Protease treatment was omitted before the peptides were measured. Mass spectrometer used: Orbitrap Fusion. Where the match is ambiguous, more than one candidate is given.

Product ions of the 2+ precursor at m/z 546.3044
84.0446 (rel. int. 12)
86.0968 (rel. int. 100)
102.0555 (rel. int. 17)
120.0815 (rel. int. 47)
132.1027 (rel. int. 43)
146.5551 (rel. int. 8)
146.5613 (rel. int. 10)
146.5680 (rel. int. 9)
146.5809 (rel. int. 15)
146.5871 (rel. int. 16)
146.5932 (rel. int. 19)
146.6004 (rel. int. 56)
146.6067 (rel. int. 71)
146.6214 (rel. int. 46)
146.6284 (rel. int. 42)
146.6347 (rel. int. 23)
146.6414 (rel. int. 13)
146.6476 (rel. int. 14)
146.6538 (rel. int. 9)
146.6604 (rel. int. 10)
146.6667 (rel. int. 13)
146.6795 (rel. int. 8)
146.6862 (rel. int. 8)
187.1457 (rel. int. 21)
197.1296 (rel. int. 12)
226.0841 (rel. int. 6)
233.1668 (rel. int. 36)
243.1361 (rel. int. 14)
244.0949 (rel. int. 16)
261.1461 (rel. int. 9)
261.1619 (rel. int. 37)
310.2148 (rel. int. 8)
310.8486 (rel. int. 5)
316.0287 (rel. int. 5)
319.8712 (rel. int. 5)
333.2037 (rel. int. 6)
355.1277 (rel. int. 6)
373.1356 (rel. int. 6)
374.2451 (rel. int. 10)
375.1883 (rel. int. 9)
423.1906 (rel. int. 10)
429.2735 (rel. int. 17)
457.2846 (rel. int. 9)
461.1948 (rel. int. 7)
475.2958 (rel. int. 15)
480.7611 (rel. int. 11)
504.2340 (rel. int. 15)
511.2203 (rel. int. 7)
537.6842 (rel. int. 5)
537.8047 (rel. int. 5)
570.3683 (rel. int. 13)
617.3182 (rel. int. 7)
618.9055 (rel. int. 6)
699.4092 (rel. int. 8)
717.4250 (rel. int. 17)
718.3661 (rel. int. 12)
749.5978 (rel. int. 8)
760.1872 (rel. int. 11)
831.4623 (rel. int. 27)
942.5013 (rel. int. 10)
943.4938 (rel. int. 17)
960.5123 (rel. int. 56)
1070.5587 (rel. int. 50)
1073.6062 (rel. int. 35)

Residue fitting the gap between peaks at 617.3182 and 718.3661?
Spacing 101.0479 -> threonine (T), residue mass 101.0477.

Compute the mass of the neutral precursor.
Result 1090.594 Da; calc: (m/z − 1.00728) × 2.

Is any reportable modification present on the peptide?
None to report.

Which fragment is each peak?
E-H2O immonium (84.0446); L/I immonium (86.0968); E immonium (102.0555); F immonium (120.0815); y1 (132.1027); int. EN-H2O (226.0841); a2 (233.1668); y2-H2O (243.1361); int. EN (244.0949); y2 (261.1461); b2 (261.1619); int. ENE-H2O (355.1277); int. ENE (373.1356); b3 (374.2451); y3 (375.1883); b4-H2O (457.2846); b4 (475.2958); y4 (504.2340); b5-H2O (570.3683); y5 (617.3182); b6-H2O (699.4092); b6 (717.4250); y6 (718.3661); b7 (831.4623); b8-H2O (942.5013); b8-NH3 (943.4938); b8 (960.5123)

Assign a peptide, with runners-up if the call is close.
FLLTIENEL
ID confidence: near certain

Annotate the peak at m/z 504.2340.
m/z 504.2340 is assigned as y4, that is, the last 4 residues (ENEL), charge 1+.

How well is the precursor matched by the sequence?
The theoretical m/z is 546.3028, which gives an error of +2.9 ppm.